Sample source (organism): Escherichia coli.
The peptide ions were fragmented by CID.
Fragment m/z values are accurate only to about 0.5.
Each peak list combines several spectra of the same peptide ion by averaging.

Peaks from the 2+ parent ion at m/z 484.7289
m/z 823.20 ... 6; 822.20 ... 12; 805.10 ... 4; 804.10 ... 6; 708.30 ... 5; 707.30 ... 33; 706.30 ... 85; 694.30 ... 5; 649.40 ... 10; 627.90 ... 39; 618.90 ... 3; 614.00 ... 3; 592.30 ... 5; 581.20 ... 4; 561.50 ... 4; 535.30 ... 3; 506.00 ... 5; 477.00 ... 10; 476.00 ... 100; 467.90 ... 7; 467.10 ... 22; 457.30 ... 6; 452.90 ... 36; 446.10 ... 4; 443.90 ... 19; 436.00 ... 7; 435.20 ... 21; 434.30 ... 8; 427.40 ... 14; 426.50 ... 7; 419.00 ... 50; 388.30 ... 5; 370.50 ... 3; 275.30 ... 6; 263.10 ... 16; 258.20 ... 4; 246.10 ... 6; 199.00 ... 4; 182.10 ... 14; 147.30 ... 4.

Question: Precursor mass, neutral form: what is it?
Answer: A neutral mass of 967.443 Da follows from (m/z − 1.00728) × 2.

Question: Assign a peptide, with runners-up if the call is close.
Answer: {"DM(+15.99)GGGFLQK": "99%"}

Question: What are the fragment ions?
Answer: 476.00: precursor-H2O++; 706.30: y7; 707.30: y7 iso1; 263.10: b2; 427.40: y8++; 822.20: b8; 649.40: y6; 434.30: b5; 823.20: b8 iso1; 275.30: y2; 388.30: y3; 592.30: y5; 694.30: b7; 258.20: y2-NH3; 147.30: y1; 581.20: b6; 535.30: y4

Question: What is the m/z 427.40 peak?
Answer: mz=427.40; ion=y8++; description=the last 8 residues (MGGGFLQK), charge 2+

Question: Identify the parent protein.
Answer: PTS system mannose-specific EIID component (manZ, P69805), residues 179 to 187.